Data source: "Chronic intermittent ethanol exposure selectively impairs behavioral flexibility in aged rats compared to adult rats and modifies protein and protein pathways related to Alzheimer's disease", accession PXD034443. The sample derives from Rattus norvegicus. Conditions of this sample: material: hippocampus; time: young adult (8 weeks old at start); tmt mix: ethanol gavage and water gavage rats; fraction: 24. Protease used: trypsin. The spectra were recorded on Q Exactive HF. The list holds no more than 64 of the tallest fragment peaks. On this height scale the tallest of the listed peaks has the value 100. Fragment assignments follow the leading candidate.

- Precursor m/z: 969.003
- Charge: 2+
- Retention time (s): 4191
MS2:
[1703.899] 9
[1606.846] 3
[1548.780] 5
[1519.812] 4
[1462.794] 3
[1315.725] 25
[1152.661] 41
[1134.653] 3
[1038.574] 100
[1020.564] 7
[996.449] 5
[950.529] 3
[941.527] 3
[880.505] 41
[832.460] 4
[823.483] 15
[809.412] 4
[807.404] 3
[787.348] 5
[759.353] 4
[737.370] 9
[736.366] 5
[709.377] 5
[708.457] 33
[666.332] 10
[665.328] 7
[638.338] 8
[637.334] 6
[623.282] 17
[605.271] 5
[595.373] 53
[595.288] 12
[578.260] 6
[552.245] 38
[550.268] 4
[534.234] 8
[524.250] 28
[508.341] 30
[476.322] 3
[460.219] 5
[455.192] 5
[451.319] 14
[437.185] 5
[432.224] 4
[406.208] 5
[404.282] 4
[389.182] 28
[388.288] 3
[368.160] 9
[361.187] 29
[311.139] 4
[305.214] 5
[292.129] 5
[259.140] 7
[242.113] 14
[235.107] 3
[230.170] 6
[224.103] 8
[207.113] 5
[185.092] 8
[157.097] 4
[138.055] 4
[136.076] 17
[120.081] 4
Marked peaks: imm F 120.08 | imm Y 136.08 | int(PS-CO) 157.10 | int(PS) 185.09 | a2 207.11 | int(PSG-H2O) 224.10 | b2 235.11 | int(PSG) 242.11 | int(SGF) 292.13 | tag ion 305.21 | int(FY) 311.14 | int(GFY) 368.16 | int(PSGF) 389.18 | y1 451.32 | int(SGFY) 455.19 | y2 508.34 | int(PSGFY) 552.25 | a6 595.29 | y3 595.37 | b6-H2O 605.27 | b6 623.28 | int(PSGFYI) 665.33 | y4 708.46 | y5 823.48 | y6 880.51 | y8-H2O 1020.56 | y8 1038.57
What it could be:
* YAPSGFYIASGDISGK[+304.2071]: very strong
PTMs: a TMTpro tag on K16
Formula: C83[13C]7H134N18[15N]2O27
Calculated monoisotopic mass: 1935.9903 Da
Matched intensity: 63%
Bond coverage: 9 of 15
Protein match: WD repeat-containing protein 1 (Wdr1, Q5RKI0)
Residues: 66-81